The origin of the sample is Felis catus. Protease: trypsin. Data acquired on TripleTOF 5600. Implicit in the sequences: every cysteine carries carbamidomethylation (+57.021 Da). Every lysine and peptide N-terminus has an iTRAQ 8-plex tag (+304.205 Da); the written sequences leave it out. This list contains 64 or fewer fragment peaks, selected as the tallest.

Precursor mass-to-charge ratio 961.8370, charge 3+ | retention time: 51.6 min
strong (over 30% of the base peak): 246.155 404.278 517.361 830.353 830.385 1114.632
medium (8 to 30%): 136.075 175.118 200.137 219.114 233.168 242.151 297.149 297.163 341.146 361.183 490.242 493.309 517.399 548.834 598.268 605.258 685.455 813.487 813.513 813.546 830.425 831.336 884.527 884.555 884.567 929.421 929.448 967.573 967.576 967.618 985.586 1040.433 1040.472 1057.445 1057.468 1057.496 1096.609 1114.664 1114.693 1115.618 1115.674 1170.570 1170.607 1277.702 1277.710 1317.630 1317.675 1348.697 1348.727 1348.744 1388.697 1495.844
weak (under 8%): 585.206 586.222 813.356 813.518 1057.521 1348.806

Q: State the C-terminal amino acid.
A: Arginine, written R.

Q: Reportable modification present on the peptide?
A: Modifications to report: none.

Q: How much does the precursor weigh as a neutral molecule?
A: Take the m/z, subtract 1.00728, multiply what remains by 3, and you get 2882.489 Da.

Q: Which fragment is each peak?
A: 175.12 is y1 +R; 246.16 is y2 +A; 361.18 is y3 +D; 605.26 is y5 +DE; 830.35 is y7 +PQ; 929.42 is y8 +V; 1057.50 is y9 +Q; 1170.57 is y10 +I; 1317.63 is y11 +F; 1388.70 is y12 +A; 404.28 is b1 +V; 517.36 is b2 +L; 685.46 is b4 +PA; 813.51 is b5 +Q; 884.56 is b6 +A; 985.59 is b7 +T; 1114.63 is b8 +E; 1277.70 is b9 +Y; 1348.74 is b10 +A; 1040.47 is y9-NH3; 967.58 is b7-H2O; 1096.61 is b8-H2O; 219.11 is internal-AF; 242.15 is internal-IQ; 341.15 is internal-PQD; 136.08 is imm Y

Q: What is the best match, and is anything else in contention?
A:
1. VLPAQATEYAFAFIQVPQDEDAR 99%

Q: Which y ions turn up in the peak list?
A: y1, y2, y3, y5, y7, y8, y9, y10, y11 and y12.

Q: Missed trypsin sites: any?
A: Zero.